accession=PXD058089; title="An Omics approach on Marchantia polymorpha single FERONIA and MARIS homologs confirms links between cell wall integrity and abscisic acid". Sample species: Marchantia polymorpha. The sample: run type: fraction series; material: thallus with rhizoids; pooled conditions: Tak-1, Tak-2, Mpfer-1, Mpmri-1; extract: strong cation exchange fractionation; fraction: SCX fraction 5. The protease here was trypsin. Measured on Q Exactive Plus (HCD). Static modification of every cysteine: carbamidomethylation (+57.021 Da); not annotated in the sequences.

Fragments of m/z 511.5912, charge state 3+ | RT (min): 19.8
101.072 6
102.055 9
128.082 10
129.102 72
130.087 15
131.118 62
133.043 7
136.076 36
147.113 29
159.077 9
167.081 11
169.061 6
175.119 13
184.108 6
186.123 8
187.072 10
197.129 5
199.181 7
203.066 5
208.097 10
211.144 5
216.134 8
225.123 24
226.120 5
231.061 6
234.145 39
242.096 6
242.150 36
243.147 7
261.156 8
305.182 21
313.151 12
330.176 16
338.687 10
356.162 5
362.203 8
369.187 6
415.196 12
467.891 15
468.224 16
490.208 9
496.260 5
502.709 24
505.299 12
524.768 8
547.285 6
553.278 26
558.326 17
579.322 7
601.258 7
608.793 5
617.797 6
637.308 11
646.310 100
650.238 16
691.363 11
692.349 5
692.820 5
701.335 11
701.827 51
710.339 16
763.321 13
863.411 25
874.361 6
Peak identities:
y1: 147.113
y2: 234.145
y3: 305.182
y5: 505.299
y7: 691.363
y9: 863.411
y10^2: 496.260
y11^2: 524.768
y12^2: 553.278
y13^2: 617.797
y14^2: 646.310
y15^2: 710.339
b2: 242.150
y1-H2O: 129.102
y1-NH3: 130.087
y2-H2O: 216.134
y13-H2O^2: 608.793
y14-H2O^2: 637.308
y15-H2O^2: 701.335
y15-NH3^2: 701.827
b2-NH3: 225.123
internal-AS: 159.077
internal-GE-H2O: 169.061
internal-GK: 186.123
internal-GE: 187.072
internal-GGK: 243.147
imm(Q): 101.072
imm(E): 102.055
Sequence: LQGEGGKGDGESLASK
How sure: almost certain, 99%
Modified residues: none
Chemical formula: C62H105N19O26
Monoisotopic mass: 1531.7478 Da
Share of listed intensity explained: 59%
Bonds covered: 12 of 15
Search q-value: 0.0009
Source protein: Phosphoglycerate kinase (AXG93_1543s1030, A0A176VXE6)
Protein positions: 80-95
Observed mass: 1531.752 Da
Specificity: one end was not made by the enzyme
Order not shown by the fragments: G8-D9, G10-E11, S12-L13